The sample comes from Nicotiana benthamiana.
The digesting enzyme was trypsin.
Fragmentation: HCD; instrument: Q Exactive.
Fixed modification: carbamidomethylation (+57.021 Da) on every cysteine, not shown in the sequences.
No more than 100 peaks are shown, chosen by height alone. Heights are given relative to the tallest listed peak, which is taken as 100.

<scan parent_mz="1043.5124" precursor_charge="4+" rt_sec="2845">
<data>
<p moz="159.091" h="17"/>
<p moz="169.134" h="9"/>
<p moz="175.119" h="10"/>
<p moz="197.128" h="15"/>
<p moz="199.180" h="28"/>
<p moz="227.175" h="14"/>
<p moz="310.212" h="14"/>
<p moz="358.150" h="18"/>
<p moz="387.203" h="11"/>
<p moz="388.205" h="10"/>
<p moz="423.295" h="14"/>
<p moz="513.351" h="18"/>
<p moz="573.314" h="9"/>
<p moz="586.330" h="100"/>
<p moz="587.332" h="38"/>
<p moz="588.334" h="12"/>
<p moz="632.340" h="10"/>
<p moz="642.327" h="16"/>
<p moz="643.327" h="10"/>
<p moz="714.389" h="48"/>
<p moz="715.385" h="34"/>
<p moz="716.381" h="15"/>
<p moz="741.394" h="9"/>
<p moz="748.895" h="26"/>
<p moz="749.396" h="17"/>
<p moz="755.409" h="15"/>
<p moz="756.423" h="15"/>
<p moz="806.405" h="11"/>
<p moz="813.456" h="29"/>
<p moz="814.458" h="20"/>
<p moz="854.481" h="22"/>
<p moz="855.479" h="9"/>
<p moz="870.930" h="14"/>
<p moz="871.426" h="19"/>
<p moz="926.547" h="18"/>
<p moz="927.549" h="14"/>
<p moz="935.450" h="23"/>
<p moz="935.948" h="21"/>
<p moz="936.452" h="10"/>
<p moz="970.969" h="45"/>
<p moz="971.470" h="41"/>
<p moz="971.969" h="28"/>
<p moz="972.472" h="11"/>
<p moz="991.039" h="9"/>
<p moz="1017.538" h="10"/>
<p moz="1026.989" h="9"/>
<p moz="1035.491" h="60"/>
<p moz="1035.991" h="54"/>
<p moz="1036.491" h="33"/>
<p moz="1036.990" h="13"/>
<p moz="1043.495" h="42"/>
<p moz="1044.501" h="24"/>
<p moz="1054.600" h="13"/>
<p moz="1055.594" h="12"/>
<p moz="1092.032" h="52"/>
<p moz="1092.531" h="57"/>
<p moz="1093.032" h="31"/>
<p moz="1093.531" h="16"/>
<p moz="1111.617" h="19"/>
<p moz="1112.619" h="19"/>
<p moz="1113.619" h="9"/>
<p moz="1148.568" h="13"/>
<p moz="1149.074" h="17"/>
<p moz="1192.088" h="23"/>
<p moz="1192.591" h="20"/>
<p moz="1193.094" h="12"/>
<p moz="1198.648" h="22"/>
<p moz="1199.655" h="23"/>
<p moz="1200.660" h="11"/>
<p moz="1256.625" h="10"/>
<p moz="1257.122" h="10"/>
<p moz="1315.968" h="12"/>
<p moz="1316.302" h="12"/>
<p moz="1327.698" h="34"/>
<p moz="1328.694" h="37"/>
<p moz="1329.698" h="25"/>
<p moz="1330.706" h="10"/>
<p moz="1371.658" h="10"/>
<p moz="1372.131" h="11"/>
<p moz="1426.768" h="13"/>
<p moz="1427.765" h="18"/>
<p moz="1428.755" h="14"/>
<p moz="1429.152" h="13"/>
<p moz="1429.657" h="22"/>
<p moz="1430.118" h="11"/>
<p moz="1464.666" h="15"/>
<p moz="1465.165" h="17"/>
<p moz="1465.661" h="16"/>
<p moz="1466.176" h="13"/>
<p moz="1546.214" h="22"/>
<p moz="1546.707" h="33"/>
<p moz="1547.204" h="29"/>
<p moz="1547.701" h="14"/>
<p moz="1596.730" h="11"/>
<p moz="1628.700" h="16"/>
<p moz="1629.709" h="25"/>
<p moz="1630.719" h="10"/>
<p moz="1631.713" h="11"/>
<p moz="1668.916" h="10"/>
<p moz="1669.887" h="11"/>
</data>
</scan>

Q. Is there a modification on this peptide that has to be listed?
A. Modifications to report: none.

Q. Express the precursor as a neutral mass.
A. From (m/z − 1.00728) × 4 we get 4170.020 Da.

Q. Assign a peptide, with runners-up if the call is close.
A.
1. LIPVLLSNMVYADDDESLLEAEEDGSLPDRDQDIKPR (confidence 99%)

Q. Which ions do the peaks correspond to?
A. y1+ at 175.119, a2+ at 199.180, b2+ at 227.175, internal IPV at 310.212, b4+ at 423.295, y4+ at 513.351, y13++ at 748.895, y13++ 13C at 749.396, y14++ at 806.405, y15++ at 870.930, y15++ 13C at 871.426, y16++ at 935.450, y16++ 13C at 935.948, y16++ 13C2 at 936.452, y17++ at 970.969, y17++ 13C at 971.470, y17++ 13C2 at 971.969, y17++ 13C3 at 972.472, y18++ at 1035.491, y18++ 13C at 1035.991, y18++ 13C2 at 1036.491, y18++ 13C3 at 1036.990, y19++ at 1092.032, y19++ 13C at 1092.531, y19++ 13C2 at 1093.032, y19++ 13C3 at 1093.531, y20++ at 1148.568, y20++ 13C at 1149.074, y21++ at 1192.088, y21++ 13C at 1192.591, y21++ 13C2 at 1193.094, y22++ at 1256.625, y22++ 13C at 1257.122, y25++ at 1429.152, y25++ 13C at 1429.657, y26++ at 1464.666, y26++ 13C at 1465.165, y26++ 13C2 at 1465.661, y27++ at 1546.214, y27++ 13C at 1546.707, y27++ 13C2 at 1547.204, y27++ 13C3 at 1547.701

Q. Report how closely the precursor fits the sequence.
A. With a calculated m/z of 1043.5151, the error comes to -2.6 ppm.